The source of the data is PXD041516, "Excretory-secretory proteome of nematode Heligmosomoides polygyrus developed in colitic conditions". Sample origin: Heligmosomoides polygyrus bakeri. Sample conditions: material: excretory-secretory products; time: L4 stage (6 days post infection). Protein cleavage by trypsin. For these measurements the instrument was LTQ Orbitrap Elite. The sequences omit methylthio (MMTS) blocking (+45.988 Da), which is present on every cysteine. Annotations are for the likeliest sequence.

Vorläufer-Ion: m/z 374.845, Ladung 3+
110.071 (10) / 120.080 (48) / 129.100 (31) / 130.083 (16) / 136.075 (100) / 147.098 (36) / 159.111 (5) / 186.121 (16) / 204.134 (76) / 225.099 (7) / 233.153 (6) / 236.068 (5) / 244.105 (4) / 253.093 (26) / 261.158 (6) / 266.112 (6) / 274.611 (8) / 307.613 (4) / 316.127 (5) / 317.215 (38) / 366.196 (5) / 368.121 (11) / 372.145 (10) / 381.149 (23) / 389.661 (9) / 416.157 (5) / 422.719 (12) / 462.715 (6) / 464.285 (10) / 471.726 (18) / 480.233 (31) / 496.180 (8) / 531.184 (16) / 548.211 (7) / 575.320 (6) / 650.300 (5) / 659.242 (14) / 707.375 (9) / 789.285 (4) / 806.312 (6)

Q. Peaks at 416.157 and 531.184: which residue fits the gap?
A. Observed difference: 115.027. Matching residue: aspartate (D). Residue mass: 115.027.

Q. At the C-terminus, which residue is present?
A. It is lysine (K).

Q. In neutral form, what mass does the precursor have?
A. Result 1121.513 Da; calc: (m/z − 1.00728) × 3.

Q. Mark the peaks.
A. y2 = 204.134; y3 = 317.215; y3^2 = 159.111; y4 = 464.285; y6 = 707.375; y7^2 = 422.719; y8^2 = 480.233; b3 = 416.157; b4 = 531.184; b5 = 659.242; b6 = 806.312; y5-NH3 = 575.320; y8-NH3^2 = 471.726; b6-NH3 = 789.285; internal DH-CO = 225.099; internal DH = 253.093; internal FL = 261.158; internal DHD = 368.121; internal HDQ = 381.149; internal DHDQ = 496.180; H immonium = 110.071; F immonium = 120.080; Y immonium = 136.075

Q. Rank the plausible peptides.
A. YDHDQFLGK
Probability correct: 0.99

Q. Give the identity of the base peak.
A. m/z 136.075 represents Y immonium, namely the immonium ion of tyrosine.